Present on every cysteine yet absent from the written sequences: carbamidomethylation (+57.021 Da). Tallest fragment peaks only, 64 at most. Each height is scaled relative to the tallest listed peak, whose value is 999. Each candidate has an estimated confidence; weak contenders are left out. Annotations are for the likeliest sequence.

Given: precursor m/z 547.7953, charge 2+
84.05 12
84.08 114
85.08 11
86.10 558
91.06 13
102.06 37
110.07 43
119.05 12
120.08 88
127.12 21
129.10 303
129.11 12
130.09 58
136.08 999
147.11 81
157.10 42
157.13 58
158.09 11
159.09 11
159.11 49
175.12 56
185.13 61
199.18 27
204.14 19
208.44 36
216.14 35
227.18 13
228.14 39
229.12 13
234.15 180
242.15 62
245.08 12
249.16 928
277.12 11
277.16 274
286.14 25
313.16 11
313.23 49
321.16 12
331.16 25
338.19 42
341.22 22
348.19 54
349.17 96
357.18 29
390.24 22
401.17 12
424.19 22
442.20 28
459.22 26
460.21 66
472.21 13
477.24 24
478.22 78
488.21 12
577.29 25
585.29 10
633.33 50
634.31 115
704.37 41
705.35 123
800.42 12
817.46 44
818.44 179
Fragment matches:
147.11  y1
349.17  y3
577.29  y5
705.35  y6
818.44  y7
277.16  b2
390.24  b3
129.10  y1-H2O
130.09  y1-NH3
331.16  y3-H2O
800.42  y7-H2O
249.16  a2
199.18  internal LI-CO
227.18  internal LI
229.12  internal LN(deam)
242.15  internal IQ
357.18  internal QLN(deam)
84.05  Imm-Q-NH3
84.08  Imm-K-NH3
86.10  Imm-L/I
136.08  Imm-Y
Assignment: YLIQLN(deam)SDK
ID confidence: 0.90
Also possible: YLIQ(deam)LNSDK (0.05)
Same sequence; the site is what is uncertain.
Calculated mass: 1093.5655 Da; Share of listed intensity explained: 71%; Neutral mass: 1093.576 Da; Residues whose order the peaks leave open: Y1-L2, L5-N6, S7-D8

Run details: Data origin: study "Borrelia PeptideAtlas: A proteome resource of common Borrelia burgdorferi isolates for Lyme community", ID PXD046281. The biological source of the sample is Borreliella burgdorferi. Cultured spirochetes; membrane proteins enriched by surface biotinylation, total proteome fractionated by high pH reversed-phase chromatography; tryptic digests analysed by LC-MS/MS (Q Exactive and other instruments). Sample conditions: strain: B31; time: stationary phase; method: Q Exactive.